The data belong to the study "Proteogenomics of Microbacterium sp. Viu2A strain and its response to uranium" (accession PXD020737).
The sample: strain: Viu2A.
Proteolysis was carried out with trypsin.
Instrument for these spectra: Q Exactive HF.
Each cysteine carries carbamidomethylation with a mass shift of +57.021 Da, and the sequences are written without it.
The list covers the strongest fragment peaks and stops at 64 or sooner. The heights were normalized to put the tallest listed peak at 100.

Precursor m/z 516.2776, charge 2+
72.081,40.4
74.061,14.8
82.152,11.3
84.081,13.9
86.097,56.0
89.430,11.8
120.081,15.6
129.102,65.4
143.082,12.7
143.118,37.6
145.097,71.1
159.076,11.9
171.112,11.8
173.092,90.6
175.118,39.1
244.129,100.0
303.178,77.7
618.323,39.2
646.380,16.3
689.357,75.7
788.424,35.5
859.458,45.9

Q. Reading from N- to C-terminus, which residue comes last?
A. R = arginine.

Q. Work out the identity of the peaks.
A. {"72.081": "Imm-V", "74.061": "a1", "86.097": "Imm-L/I", "143.082": "AA internal", "143.118": "AV-CO internal", "145.097": "a2", "159.076": "AS internal", "171.112": "AV internal", "173.092": "b2", "175.118": "y1", "244.129": "b3", "303.178": "y2", "618.323": "y5", "689.357": "y6", "788.424": "y7", "859.458": "y8"}

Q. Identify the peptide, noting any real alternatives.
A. TAAVASIDQR
Probability: 0.99
Close rivals: -